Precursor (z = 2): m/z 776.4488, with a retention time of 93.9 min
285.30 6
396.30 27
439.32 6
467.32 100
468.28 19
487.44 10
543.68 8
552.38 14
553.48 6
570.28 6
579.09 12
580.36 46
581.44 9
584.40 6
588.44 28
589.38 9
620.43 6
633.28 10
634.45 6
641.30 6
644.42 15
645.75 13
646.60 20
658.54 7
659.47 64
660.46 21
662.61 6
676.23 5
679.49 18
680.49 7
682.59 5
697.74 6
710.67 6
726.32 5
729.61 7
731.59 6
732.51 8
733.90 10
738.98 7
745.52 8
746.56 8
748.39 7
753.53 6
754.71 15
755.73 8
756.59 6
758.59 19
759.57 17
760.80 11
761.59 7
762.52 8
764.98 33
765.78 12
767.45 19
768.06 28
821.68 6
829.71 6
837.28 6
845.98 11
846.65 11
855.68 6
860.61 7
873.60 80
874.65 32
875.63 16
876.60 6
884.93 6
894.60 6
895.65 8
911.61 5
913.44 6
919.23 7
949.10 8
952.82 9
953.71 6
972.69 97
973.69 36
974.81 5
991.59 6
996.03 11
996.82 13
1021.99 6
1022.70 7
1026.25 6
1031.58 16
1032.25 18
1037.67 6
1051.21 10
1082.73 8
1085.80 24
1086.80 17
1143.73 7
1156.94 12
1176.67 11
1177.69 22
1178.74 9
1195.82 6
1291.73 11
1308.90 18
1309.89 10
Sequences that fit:
* [Gln->pyro-Glu]-QVGQAIVTIATSRPK [99%]
PTMs: cyclisation to pyroglutamate on the N-terminus; Calculated mass: 1550.8780 Da; Mass error: +3.2 ppm; Matched intensity: 53%; Bond coverage: 8 of 14; Protein: UPF0340 protein NWMN_2018 (NWMN_2018, A6QIV8); Organism: Staphylococcus aureus; Residues whose order the peaks leave open: Q1-Q4, T8-I9, S12-R13, P14-K15
Explained peaks: [(467.32, "b5"), (972.69, "y9"), (873.60, "y8"), (659.47, "y6"), (580.36, "b6"), (973.69, "y9 M+1"), (874.65, "y8 M+1"), (588.44, "y5"), (396.30, "b4"), (1085.80, "y10"), (660.46, "y6 M+1"), (767.45, "prec-18^2+"), (468.28, "b5 M+1"), (1308.90, "b13"), (679.49, "b7"), (1086.80, "y10 M+1"), (552.38, "a6"), (579.09, "y11^2+"), (1291.73, "b13-17"), (487.44, "y4"), (1309.89, "b13 M+1"), (589.38, "y5 M+1"), (581.44, "b6 M+1"), (762.52, "b8-18"), (680.49, "b7 M+1"), (855.68, "y8-18"), (1037.67, "a11"), (439.32, "a5")]

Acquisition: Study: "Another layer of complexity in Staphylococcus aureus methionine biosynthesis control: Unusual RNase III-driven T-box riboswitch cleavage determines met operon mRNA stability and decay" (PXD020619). Sample source (organism): Staphylococcus aureus subsp. aureus str. Newman. Sample details: strain: Newman; material: cells; medium: chemically defined medium without methionine; treatment: methionine addition after methionine deprivation; dose: 10 mM methionine; time: 240 min after methionine addition; method: Orbitrap Elite, label-free. Protein cleavage by trypsin. The spectra were recorded with CID fragmentation. Fragment masses are of low resolution, good to about 0.5 m/z.